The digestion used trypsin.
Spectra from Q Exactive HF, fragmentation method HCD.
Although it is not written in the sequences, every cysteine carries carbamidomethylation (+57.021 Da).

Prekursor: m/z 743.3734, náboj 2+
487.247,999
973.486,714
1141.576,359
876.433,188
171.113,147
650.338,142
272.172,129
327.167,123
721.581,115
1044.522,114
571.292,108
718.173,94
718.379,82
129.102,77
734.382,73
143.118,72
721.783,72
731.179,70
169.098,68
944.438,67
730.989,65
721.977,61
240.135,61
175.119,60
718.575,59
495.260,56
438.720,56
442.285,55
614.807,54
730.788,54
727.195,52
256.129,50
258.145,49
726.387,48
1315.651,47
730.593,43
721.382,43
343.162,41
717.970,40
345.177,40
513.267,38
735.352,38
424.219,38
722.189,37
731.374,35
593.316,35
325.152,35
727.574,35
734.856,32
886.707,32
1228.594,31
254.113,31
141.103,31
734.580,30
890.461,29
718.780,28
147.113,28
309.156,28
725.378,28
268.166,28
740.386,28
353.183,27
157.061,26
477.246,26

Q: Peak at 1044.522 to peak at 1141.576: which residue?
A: Between the peaks lies a gap of 97.054, matching proline (P), for which the residue mass is 97.053.

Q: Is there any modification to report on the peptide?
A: No, nothing to report.

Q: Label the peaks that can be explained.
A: 141.103 = PA-CO internal, 143.118 = a2, 169.098 = PA internal, 171.113 = b2, 175.119 = y1, 240.135 = b3-H2O, 256.129 = SPA internal, 258.145 = b3, 272.172 = y2, 327.167 = b4-H2O, 343.162 = ASSP internal, 345.177 = b4, 353.183 = SPAP internal, 424.219 = b5-H2O, 438.720 = y8++, 487.247 = y9++, 495.260 = b6-H2O, 513.267 = b6, 571.292 = y11++, 593.316 = y5, 614.807 = y12++, 650.338 = y6, 734.856 = parent-NH3++, 735.352 = parent-NH3++ isotope, 876.433 = y8, 973.486 = y9, 1044.522 = y10, 1141.576 = y11, 1315.651 = y13

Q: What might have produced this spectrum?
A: VASSPAPPEGPSHPR
Confidence: 0.99

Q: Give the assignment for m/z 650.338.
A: Ion y6 is the peak at m/z 650.338: the last 6 residues (GPSHPR), charge 1+.

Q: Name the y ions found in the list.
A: y1, y2, y5, y6, y8, y9, y10, y11, y12 and y13.

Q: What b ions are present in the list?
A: b2, b3, b4 and b6.

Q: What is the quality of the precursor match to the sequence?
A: Using the theoretical m/z of 743.3759, one obtains an error of -3.3 ppm.